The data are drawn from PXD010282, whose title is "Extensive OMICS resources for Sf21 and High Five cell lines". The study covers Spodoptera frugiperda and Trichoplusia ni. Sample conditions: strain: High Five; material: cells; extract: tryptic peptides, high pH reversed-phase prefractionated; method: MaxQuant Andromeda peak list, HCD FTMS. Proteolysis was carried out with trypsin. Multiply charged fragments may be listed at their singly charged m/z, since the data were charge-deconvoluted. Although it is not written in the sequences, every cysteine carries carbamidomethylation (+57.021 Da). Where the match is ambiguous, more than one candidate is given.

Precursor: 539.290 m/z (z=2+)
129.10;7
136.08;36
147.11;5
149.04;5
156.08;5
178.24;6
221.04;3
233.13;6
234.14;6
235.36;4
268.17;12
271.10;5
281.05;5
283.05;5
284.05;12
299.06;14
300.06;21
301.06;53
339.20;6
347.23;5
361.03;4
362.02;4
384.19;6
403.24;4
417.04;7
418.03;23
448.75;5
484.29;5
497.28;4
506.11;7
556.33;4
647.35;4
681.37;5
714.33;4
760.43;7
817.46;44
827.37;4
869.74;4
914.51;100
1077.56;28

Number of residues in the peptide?
Its length is 9 residues.

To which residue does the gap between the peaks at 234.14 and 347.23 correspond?
The residue mass of leucine or isoleucine (L/I) is 113.08, which matches the gap of 113.09.

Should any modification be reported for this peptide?
No.

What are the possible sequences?
1. YPGLYHLSK | 99%

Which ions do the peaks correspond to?
129.10 [y1-H2O]; 136.08 [imm Y]; 147.11 [y1]; 233.13 [a2]; 234.14 [y2]; 268.17 [internal PGL]; 347.23 [y3]; 448.75 [y8-H2O^2]; 484.29 [y4]; 647.35 [y5]; 681.37 [internal PGLYHL]; 760.43 [y6]; 817.46 [y7]; 914.51 [y8]

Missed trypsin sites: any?
It has none.

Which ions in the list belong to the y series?
y1, y2, y3, y4, y5, y6, y7 and y8.

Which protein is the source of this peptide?
Uncharacterized protein LOC113505205 (LOC113505205, A0A7E5WS51, Trichoplusia ni), residues 132 to 140; number of other genes with the same peptide: 1.

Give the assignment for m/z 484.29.
The peak at m/z 484.29 is y4: the last 4 residues (HLSK), charge 1+.